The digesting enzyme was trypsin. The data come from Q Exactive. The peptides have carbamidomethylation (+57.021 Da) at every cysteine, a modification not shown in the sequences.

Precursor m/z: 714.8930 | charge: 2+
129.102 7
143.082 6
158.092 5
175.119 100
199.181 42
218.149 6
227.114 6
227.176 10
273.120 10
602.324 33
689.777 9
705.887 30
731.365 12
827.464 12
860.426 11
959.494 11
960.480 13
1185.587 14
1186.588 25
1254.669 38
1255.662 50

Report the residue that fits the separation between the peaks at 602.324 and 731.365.
Between the peaks lies a gap of 129.041, matching glutamate (E), for which the residue mass is 129.043.

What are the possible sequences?
IISRVEEAQLDR (confidence 99%)

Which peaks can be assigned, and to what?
[(175.119, "y1"), (602.324, "y5"), (731.365, "y6"), (860.426, "y7"), (959.494, "y8"), (227.176, "b2"), (827.464, "b7"), (1254.669, "b11"), (158.092, "y1-NH3"), (273.120, "y2-NH3"), (1185.587, "y10-NH3"), (199.181, "a2"), (705.887, "p-H2O^2"), (1255.662, "b11 iso1")]

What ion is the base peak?
The m/z 175.119 peak is y1, meaning the last residue (R), charge 1+.